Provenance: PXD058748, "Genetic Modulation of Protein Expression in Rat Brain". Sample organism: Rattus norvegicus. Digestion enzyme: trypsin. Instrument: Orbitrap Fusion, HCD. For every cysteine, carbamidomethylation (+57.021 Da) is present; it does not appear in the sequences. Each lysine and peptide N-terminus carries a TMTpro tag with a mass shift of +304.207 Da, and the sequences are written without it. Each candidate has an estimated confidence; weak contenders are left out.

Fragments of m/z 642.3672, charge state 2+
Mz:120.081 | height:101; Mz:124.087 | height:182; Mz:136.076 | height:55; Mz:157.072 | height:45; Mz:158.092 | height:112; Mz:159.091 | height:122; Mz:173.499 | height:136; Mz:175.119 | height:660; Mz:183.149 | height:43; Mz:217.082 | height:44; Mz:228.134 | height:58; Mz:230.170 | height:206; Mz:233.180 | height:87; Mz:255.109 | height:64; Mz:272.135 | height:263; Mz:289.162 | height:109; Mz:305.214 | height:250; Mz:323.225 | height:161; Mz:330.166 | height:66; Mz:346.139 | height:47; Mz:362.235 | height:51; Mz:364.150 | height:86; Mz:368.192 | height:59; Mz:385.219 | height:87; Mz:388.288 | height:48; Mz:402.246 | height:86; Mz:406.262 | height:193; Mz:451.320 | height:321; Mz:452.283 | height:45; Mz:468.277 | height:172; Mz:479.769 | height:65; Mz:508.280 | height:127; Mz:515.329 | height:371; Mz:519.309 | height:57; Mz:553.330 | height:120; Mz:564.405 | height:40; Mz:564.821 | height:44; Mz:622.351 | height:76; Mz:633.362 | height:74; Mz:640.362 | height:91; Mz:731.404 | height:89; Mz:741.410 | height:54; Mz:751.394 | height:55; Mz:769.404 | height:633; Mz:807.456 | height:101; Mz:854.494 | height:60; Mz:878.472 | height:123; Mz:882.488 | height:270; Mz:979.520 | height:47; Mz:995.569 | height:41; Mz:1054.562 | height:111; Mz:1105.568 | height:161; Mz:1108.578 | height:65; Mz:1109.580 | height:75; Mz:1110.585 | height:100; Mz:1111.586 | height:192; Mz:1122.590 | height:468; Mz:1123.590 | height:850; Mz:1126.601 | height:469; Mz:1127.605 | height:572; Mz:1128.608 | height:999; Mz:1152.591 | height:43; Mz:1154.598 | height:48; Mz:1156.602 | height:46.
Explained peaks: 175.119: y1 +R, 289.162: y2 +N, 402.246: y3 +L, 515.329: y4 +I, 731.404: y6 +SE, 878.472: y7 +F, 406.262: b1 +T, 553.330: b2 +F, 640.362: b3 +S, 769.404: b4 +E, 882.488: b5 +I, 995.569: b6 +L, 158.092: y1-NH3, 272.135: y2-NH3, 385.219: y3-NH3, 622.351: b3-H2O, 751.394: b4-H2O, 741.410: a4, 854.494: a5, 633.362: precursor-H2O²⁺, 330.166: int(SEI), 346.139: int(FSE-H2O), 364.150: int(FSE), 120.081: imm F, 305.214: cleaved tag
Interpretation: TFSEILNR (almost certain, 99%)
Mods: only the fixed ones
Monoisotopic mass: 1282.7206 Da
Matched intensity: 38%
Backbone bonds with an ion: 7 of 7
Stretches of unproven order: none